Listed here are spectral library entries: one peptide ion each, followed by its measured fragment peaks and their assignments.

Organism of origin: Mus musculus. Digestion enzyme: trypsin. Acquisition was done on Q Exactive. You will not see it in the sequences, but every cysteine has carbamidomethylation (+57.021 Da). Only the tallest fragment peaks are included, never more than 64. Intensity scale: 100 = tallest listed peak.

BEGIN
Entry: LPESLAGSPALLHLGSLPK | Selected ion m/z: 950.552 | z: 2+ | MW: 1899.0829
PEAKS
[136.075]=30.2
[138.055]=72.3
[145.639]=13.9
[147.113]=13.5 (y1)
[168.066]=14.9
[175.120]=17.0
[183.149]=27.8 (a2)
[201.124]=17.4 (SL internal)
[204.087]=28.1
[211.144]=35.4 (b2)
[227.103]=80.1 (PE internal)
[244.166]=90.4 (y2)
[289.868]=17.2
[296.125]=65.0 (PES-H2O internal)
[314.134]=70.2 (PES internal)
[340.185]=30.0 (b3)
[399.225]=26.5 (a4)
[409.207]=34.4 (b4-H2O)
[410.216]=19.4
[427.219]=81.0 (b4)
[470.258]=22.0
[498.256]=40.2 (PESLA internal)
[501.299]=21.7 (y5)
[512.308]=78.4
[522.293]=33.5 (b5-H2O)
[583.349]=25.4
[664.184]=22.2
[751.443]=36.0 (y7)
[790.470]=24.4
[885.508]=34.5 (y18-NH3++)
[889.340]=26.6
[902.544]=28.0
[1028.588]=26.3
[1145.701]=100.0 (y11)
[1289.761]=79.6 (y13)
[1360.784]=85.5 (y14)
END
Probability: 0.99

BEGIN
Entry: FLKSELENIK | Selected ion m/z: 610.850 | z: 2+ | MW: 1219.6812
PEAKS
[86.097]=50.0 (L/I immonium)
[87.056]=4.2 (N immonium)
[101.108]=2.1 (K immonium)
[102.055]=2.2 (E immonium)
[110.072]=7.6
[120.073]=1.8
[120.081]=51.2 (F immonium)
[129.103]=100.0 (y1-H2O)
[130.086]=10.4 (y1-NH3)
[136.076]=5.6
[141.102]=5.2
[143.118]=2.3
[147.113]=20.0 (y1)
[159.091]=11.0
[166.061]=5.6
[169.098]=3.5
[171.113]=5.0
[175.119]=5.8
[199.181]=4.0
[200.141]=1.9
[207.112]=1.5
[221.104]=5.5
[223.155]=1.5
[233.165]=34.5 (a2)
[241.134]=3.9
[242.187]=6.5 (y2-H2O)
[243.134]=2.0 (EL internal)
[244.093]=1.9 (EN internal)
[249.099]=20.3
[251.151]=13.1
[258.160]=6.5
[260.197]=5.2 (y2)
[261.160]=4.7 (b2)
[283.141]=1.5
[330.164]=1.7 (SEL internal)
[357.176]=2.0 (LEN internal)
[362.182]=6.4
[364.237]=1.7
[374.240]=6.1 (y3)
[468.732]=7.4
[471.765]=1.6 (y8-H2O++)
[472.257]=3.6
[480.772]=16.1 (y8++)
[491.227]=6.0
[503.283]=4.6 (y4)
[516.290]=2.1
[587.303]=1.9
[592.267]=1.5
[616.365]=5.9 (y5)
[617.339]=7.6
[684.319]=1.9
[701.342]=2.2
[730.418]=5.2
[733.408]=1.8
[745.405]=5.1 (y6)
[768.364]=5.5
[814.425]=6.5 (y7-H2O)
[832.443]=31.9 (y7)
[839.394]=1.7
[859.462]=4.3
[936.451]=7.0
[960.535]=18.0 (y8)
[961.524]=10.4
[972.541]=2.3
END
Probability: 0.99

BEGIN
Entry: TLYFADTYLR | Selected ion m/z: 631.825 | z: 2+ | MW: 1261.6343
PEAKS
[91.930]=22.7
[101.072]=14.2
[110.072]=13.6
[120.081]=53.4 (F immonium)
[129.103]=9.0
[136.076]=75.7 (Y immonium)
[173.129]=11.0
[175.119]=26.7 (y1)
[187.145]=100.0 (a2)
[215.139]=45.8 (b2)
[272.173]=26.6
[283.144]=16.2
[552.317]=12.6 (y4)
[738.377]=16.0 (y6)
[885.441]=37.1 (y7)
[1048.512]=28.3 (y8)
[1049.497]=13.3
END
Probability: 0.99

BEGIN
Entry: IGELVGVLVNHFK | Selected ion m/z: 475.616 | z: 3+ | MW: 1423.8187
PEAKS
[110.072]=23.7 (H immonium)
[120.081]=26.1 (F immonium)
[129.102]=73.5 (y1-H2O)
[143.118]=24.1 (a2)
[159.077]=20.9 (GE-CO internal)
[171.112]=18.1 (b2)
[173.129]=23.2
[185.165]=70.9
[187.072]=92.2 (GE internal)
[215.139]=31.3
[300.155]=100.0 (b3)
[323.893]=20.8
[545.284]=26.6 (y4)
[644.351]=62.5 (y5)
[757.431]=30.1 (y6)
[913.521]=90.6 (y8)
END
Probability: 0.99